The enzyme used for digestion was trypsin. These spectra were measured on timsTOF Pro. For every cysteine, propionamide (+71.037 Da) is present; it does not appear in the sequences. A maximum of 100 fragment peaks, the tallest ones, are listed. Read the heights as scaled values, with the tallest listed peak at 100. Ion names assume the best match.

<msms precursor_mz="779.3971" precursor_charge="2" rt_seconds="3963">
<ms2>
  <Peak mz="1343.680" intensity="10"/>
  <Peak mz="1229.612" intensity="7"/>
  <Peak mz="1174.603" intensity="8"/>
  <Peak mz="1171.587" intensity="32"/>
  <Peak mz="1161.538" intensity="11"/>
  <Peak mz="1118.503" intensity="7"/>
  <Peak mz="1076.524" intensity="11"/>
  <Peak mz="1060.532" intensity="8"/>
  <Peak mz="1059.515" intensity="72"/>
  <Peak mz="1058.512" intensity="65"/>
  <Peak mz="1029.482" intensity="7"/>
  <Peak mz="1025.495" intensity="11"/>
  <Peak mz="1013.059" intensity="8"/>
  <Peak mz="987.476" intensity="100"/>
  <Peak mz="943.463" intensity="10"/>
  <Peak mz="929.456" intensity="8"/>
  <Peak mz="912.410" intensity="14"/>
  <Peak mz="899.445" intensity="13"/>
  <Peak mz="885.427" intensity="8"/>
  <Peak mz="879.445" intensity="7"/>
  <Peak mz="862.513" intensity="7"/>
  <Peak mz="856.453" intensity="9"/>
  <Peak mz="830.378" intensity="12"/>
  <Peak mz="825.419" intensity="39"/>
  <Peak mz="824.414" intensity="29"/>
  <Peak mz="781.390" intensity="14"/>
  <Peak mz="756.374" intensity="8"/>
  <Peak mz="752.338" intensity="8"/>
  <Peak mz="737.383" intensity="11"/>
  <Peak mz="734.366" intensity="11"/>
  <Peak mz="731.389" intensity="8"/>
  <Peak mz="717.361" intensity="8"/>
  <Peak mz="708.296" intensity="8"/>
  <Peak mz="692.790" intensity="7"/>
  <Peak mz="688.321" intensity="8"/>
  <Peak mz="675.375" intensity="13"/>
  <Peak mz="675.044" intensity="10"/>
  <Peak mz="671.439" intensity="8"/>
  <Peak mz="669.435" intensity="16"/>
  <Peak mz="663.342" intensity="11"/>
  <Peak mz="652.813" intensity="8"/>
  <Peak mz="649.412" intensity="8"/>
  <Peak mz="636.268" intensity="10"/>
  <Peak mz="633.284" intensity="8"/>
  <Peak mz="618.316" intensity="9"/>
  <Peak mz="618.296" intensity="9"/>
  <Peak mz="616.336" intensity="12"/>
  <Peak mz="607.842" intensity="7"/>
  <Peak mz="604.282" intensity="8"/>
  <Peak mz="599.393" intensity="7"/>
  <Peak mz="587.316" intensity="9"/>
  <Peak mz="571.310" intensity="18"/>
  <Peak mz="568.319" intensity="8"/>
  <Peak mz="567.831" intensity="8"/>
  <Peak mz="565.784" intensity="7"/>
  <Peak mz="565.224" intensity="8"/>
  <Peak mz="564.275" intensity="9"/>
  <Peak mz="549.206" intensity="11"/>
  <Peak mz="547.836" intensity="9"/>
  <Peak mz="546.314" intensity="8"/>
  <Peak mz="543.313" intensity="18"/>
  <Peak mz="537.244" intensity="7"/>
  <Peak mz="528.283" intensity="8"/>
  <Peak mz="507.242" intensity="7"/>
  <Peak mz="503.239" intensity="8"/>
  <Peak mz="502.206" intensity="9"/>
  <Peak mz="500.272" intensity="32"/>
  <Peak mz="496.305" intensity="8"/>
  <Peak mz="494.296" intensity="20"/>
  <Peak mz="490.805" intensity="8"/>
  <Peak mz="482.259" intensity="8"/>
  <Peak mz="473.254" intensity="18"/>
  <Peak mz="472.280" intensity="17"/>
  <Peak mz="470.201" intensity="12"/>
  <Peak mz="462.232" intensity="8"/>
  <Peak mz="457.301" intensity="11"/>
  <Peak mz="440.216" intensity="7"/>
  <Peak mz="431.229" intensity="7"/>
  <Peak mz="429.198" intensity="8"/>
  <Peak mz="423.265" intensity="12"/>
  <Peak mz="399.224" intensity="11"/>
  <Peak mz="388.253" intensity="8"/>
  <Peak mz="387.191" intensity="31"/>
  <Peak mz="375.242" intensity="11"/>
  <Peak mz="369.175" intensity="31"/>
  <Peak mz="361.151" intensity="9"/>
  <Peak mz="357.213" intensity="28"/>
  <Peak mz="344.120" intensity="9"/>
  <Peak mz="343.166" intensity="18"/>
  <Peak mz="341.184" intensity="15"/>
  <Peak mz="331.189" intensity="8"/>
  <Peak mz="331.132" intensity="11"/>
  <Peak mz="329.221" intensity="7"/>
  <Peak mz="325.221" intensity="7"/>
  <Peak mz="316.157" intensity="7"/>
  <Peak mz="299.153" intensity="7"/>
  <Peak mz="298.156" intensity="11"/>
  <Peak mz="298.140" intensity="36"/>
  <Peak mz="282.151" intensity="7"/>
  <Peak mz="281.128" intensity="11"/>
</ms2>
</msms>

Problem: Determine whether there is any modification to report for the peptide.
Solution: No, none.

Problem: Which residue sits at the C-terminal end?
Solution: Lysine, i.e. K.

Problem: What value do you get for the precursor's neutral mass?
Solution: Computed: 1556.780 Da. Method: (m/z − 1.00728) × 2.

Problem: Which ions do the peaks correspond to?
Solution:
298.14	b3-H2O
357.21	TALA internal
369.18	b4-H2O
387.19	b4
423.27	y3
472.28	a5
482.26	b5-H2O
494.30	y4
500.27	b5
543.31	a6
571.31	b6
663.34	y12-H2O^2
734.37	b7
737.38	y6
824.41	y7
987.48	y8
1058.51	y9
1059.52	y9 iso1
1118.50	b11-NH3
1171.59	y10
1343.68	y12

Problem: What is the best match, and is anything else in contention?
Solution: DVTALAYSQDAYLK
Confidence in the match: firm

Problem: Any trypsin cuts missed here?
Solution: None were missed.